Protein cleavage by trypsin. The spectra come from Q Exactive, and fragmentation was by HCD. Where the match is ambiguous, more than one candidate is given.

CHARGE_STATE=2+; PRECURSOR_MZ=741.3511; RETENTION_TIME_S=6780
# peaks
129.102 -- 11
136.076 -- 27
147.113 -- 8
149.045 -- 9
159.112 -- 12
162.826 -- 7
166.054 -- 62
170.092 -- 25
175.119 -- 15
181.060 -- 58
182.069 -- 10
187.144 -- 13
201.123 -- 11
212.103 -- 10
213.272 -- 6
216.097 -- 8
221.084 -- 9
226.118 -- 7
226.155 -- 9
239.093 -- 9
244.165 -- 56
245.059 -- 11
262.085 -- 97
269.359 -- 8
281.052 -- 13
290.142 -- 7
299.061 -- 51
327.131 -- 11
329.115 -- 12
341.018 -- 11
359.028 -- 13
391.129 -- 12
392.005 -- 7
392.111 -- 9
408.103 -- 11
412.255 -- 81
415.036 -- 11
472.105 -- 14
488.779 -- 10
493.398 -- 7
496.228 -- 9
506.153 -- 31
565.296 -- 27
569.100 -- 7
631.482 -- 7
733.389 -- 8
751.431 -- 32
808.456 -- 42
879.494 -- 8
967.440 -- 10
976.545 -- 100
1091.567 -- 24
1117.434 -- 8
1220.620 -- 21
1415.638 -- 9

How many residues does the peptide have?
It contains 14 residues.

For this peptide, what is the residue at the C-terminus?
K, that is, lysine.

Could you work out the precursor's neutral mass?
(m/z − 1.00728) × 2 = 1480.688 Da.

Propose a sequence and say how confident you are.
NM[Oxidation]EDPAGPLEPAPK
P(correct): 0.99

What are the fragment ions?
147.113 is y1, 244.165 is y2, 412.255 is y4, 751.431 is y7, 808.456 is y8, 879.494 is y9, 976.545 is y10, 488.779 is y10++, 1091.567 is y11, 1220.620 is y12, 262.085 is b2, 391.129 is b3, 506.153 is b4, 129.102 is y1-H2O, 226.155 is y2-H2O, 245.059 is b2-NH3, 327.131 is b3-CH4SO, 226.118 is int. PAG, 392.111 is int. M[Oxidation]ED, 565.296 is int. PAGPLE

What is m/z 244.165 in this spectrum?
Identity of m/z 244.165: y2 - the last 2 residues (PK), charge 1+.

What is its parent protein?
JmjC domain-containing protein (TRIADDRAFT_52143, B3RLW2, Trichoplax adhaerens), residues 381 to 394.